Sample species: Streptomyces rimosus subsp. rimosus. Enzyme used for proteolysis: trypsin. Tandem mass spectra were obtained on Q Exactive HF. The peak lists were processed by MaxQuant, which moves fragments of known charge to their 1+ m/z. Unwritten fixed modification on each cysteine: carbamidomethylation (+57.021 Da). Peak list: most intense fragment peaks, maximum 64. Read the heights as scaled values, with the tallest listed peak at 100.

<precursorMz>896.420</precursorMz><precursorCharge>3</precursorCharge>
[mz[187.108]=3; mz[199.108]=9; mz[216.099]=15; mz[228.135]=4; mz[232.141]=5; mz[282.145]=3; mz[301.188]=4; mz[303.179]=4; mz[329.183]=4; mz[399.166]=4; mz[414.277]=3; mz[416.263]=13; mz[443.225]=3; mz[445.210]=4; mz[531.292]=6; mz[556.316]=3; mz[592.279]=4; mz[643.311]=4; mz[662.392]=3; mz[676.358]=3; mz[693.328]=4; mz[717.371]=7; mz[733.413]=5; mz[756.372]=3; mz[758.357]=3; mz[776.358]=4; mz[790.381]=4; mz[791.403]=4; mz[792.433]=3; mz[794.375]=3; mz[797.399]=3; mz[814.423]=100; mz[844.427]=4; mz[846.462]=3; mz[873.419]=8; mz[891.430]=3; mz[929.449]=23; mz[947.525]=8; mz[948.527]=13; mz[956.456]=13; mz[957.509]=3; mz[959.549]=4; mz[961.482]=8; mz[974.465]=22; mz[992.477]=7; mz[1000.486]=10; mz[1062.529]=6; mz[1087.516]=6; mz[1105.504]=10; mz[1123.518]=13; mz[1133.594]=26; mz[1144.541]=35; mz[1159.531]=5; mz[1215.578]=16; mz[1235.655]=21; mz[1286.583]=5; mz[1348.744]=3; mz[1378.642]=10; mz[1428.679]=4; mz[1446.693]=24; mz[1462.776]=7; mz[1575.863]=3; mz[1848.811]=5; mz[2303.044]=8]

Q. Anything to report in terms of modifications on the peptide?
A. No modifications to list.

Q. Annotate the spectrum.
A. 232.141 (y2) | 303.179 (y3) | 416.263 (y4) | 531.292 (y5) | 717.371 (y6) | 814.423 (y7) | 929.449 (y8) | 1000.486 (y9) | 1087.516 (y10) | 1144.541 (y11) | 1215.578 (y12) | 1378.642 (y13) | 2303.044 (y21) | 187.108 (b2) | 797.399 (y7-NH3) | 199.108 (int. PT) | 216.099 (int. AGS) | 282.145 (int. PPS) | 399.166 (int. DPW) | 445.210 (int. PPSY) | 592.279 (int. PPSYF) | 643.311 (int. PTPPSY) | 693.328 (int. PPSYFT)

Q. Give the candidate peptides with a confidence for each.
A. SVPTPPSYFTTMYAGSADPWDLAGR (near certain)

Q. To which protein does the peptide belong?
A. Trans-aconitate 2-methyltransferase (tam1, A0ABY3YT96), residues 13 to 37.

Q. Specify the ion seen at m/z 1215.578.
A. m/z 1215.578 is assigned as y12, that is, the last 12 residues (AGSADPWDLAGR), charge 1+.

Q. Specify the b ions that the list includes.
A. b2.